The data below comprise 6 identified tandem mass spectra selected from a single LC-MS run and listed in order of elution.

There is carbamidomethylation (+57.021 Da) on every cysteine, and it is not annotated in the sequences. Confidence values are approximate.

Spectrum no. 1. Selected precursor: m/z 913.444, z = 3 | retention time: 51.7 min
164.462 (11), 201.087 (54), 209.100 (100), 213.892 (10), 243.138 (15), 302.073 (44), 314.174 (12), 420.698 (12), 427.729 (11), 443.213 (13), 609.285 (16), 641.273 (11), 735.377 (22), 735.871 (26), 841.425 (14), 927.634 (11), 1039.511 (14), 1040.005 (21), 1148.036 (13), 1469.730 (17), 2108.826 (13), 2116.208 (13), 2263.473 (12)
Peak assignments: b2 at 201.09 | y13^2 at 735.38 | y19^2+i at 1040.01 | y13 at 1469.73 | int. PDAIPD at 609.29 | y15^2 at 841.43 | y19^2 at 1039.51 | b4 at 443.21 | b3 at 314.17 | b6-H2O at 641.27
Ranked matches: {"AELESEPDAIPDPKPETEPETKGEK at M+2": "90%"}

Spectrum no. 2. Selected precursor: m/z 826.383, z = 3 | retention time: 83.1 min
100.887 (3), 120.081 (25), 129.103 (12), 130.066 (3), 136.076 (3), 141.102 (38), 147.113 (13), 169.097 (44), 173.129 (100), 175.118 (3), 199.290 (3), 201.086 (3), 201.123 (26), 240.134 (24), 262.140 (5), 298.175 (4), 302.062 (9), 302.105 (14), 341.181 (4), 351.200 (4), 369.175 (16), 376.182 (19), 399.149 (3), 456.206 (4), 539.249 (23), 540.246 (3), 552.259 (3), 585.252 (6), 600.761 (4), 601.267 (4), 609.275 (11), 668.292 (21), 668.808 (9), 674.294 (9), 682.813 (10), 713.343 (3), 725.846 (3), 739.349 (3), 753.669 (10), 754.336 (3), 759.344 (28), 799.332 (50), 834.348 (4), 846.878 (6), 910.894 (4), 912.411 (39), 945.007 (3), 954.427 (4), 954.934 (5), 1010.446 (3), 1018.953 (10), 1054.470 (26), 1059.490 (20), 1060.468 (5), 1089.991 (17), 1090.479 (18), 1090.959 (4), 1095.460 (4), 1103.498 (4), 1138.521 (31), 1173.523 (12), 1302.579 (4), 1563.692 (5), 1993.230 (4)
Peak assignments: a2 at 173.13 | y6 at 799.33 | int. PA at 169.10 | y7 at 912.41 | int. PA-CO at 141.10 | y19^2 at 1138.52 | y19^3 at 759.34 | y17^2 at 1054.47 | b2 at 201.12 | immonium F at 120.08 | int. PAA at 240.13 | y4 at 539.25 | y5 at 668.29 | y8 at 1059.49 | y3 at 376.18 | y18^2 at 1089.99 | int. PAAE at 369.18 | y1 at 147.11 | y9 at 1173.52 | y1-H2O at 129.10 | y16^2 at 1018.95 | int. PAAESE at 585.25 | y2 at 262.14 | y15^2+i at 954.93 | y12 at 1563.69 | b3 at 298.18 | int. PAAES at 456.21 | y10 at 1302.58 | b4-H2O at 351.20 | y15^2 at 954.43 | immonium Y at 136.08 | int. AE at 201.09 | y16-NH3^2 at 1010.45
Ranked matches: {"SLPAAESEKFNENFLMEYNDK at M+1": "99%"}

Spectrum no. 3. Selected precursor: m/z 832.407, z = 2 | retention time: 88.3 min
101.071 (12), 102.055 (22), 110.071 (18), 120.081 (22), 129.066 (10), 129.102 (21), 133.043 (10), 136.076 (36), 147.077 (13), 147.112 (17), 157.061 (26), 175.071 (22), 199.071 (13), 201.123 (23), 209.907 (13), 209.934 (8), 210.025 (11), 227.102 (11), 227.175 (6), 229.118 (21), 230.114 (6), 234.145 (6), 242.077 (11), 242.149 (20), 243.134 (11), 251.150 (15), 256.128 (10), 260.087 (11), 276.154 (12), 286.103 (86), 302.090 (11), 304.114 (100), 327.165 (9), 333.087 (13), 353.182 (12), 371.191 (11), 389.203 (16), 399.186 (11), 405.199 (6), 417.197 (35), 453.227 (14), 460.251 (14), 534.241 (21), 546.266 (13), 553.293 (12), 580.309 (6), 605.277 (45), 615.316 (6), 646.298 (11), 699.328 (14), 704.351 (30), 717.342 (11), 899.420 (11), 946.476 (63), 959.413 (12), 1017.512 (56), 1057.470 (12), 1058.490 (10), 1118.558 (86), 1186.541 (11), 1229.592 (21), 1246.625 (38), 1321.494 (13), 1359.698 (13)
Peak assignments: b3 at 304.11 | b3-H2O at 286.10 | y10 at 1118.56 | y8 at 946.48 | y9 at 1017.51 | y5 at 605.28 | y11 at 1246.63 | b4 at 417.20 | y6 at 704.35 | b2-H2O at 157.06 | int. EV-CO at 201.12 | b2 at 175.07 | immonium E at 102.06 | y1-H2O at 129.10 | int. EV at 229.12 | y11-NH3 at 1229.59 | y4 at 534.24 | int. LQ at 242.15 | y1 at 147.11 | a4 at 389.20 | b7-H2O at 699.33 | y12 at 1359.70 | a2 at 147.08 | int. ELQ-H2O at 353.18 | y2 at 276.15 | immonium Q at 101.07 | b4-H2O at 399.19 | int. EL at 243.13 | b7 at 717.34 | b6 at 646.30 | int. ELQ at 371.19 | y3 at 405.20 | int. QT at 230.11
Ranked matches: {"SSELQTAIEVAEEEK at M+1": "99%"}

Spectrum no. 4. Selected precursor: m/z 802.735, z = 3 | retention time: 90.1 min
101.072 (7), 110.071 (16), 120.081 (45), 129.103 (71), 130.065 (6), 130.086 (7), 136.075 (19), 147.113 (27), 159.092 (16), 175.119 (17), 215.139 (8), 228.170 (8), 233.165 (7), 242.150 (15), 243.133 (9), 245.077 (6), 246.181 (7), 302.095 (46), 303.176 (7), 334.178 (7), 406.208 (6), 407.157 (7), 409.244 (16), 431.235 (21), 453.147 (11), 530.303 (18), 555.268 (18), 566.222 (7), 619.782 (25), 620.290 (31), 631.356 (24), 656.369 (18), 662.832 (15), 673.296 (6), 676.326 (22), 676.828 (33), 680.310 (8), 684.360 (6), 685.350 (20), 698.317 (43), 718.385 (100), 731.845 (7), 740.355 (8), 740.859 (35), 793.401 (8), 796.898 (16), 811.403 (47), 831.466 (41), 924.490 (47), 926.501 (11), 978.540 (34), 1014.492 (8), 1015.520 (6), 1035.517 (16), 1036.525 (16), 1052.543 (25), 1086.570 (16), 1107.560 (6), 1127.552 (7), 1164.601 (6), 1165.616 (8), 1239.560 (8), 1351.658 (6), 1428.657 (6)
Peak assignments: y1-H2O at 129.10 | y7 at 924.49 | y6 at 811.40 | y5 at 698.32 | b13^2+i at 740.86 | b12^2+i at 676.83 | y1 at 147.11 | y8 at 1052.54 | b11^2 at 619.78 | b12^2 at 676.33 | immonium Y at 136.08 | b10^2 at 555.27 | immonium H at 110.07 | y3 at 409.24 | y8-NH3+i at 1036.53 | b14^2 at 796.90 | y8-NH3 at 1035.52 | int. CEY at 453.15 | y5-H2O at 680.31 | b2 at 228.17 | y6-H2O at 793.40 | y9 at 1165.62 | b13^2 at 740.36 | y1-NH3 at 130.09 | b13-NH3^2 at 731.85 | y2 at 246.18 | immonium Q at 101.07 | y6^2 at 406.21 | b12 at 1351.66
Ranked matches: {"VKDGQHLSEDELQLLCEYVK at M+3": "99%"}

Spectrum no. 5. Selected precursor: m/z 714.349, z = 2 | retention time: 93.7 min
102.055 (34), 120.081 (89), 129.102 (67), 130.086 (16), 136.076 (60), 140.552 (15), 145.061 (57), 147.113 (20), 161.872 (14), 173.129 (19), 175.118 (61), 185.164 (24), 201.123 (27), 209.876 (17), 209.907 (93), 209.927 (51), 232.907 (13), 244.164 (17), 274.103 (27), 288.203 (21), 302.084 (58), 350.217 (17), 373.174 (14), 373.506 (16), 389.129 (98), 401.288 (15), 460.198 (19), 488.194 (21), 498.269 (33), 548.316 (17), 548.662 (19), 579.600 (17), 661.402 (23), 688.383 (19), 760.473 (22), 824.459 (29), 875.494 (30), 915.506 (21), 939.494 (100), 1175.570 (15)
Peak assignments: y7 at 939.49 | b4 at 389.13 | y1 at 175.12 | immonium Y at 136.08 | b2 at 145.06 | immonium E at 102.06 | y7-CH4SO at 875.49 | y6 at 824.46 | b3 at 274.10 | y5 at 661.40 | y6-CH4SO at 760.47 | y2 at 288.20 | b5 at 488.19 | y4 at 548.32 | y3 at 401.29
Ranked matches: {"SGEDVDYIM(ox)LIR at M+1": "99%"}

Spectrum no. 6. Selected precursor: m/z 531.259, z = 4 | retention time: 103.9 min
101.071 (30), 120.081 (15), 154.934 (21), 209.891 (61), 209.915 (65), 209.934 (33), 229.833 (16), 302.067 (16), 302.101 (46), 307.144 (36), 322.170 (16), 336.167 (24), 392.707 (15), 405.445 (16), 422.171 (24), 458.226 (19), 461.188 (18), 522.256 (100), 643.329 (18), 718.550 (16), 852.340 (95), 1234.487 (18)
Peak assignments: b9^2 at 522.26 | y7 at 852.34 | y2 at 307.14 | immonium Q at 101.07 | b6^2 at 336.17 | y3 at 422.17 | b8^2 at 458.23 | b4 at 461.19 | b7^2 at 392.71
Ranked matches: {"DAHHPLLMQILSDDLDCK at M+1": "90%"}

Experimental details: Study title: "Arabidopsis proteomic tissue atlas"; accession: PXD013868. Organism of origin: Arabidopsis thaliana. Recorded for this sample: strain: Columbia-0; genotype: wild type. Digestion protease: trypsin. The instrument in this experiment was Q Exactive HF; ions were fragmented by HCD.